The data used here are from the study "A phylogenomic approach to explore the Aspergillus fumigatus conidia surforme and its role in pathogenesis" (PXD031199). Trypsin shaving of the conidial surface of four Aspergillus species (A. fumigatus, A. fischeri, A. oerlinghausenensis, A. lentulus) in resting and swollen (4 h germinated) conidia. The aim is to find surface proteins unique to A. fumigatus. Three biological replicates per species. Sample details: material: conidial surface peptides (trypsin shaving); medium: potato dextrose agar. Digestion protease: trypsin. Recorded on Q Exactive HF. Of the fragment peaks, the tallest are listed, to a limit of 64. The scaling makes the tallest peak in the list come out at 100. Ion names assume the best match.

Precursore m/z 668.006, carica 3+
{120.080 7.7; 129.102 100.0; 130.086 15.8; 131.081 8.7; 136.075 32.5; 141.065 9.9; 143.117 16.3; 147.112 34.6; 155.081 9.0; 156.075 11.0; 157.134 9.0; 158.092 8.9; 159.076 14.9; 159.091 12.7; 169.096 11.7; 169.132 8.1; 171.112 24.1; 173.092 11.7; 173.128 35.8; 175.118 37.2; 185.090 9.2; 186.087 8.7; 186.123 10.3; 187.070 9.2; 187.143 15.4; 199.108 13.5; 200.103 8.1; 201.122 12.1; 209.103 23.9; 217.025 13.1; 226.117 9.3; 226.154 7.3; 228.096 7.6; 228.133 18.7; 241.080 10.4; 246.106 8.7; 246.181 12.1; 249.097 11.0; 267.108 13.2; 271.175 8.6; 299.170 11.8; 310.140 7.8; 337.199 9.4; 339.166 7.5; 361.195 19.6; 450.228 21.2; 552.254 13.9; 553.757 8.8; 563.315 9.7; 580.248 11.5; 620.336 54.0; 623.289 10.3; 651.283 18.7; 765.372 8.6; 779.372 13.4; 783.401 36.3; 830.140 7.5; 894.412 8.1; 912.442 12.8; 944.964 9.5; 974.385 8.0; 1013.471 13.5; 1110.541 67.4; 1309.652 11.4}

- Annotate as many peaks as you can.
  y1+ (175.118), y4+ (450.228), y5+ (563.315), y6+ (620.336), y7+ (783.401), y8+ (912.442), y9+ (1013.471), y10+ (1110.541), y12+ (1309.652), y18++ (944.964), b2+ (171.112), b3+ (228.133), b4+ (299.170), y1-NH3+ (158.092), y14-H2O++ (779.372), a2+ (143.117), a4+ (271.175), int. GGA (186.087), int. HAK (337.199), immonium Y (136.075)

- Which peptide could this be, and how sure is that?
    IGGAQEHAKPTEYGLTSSR [0.99]

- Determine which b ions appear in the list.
  b2, b3 and b4.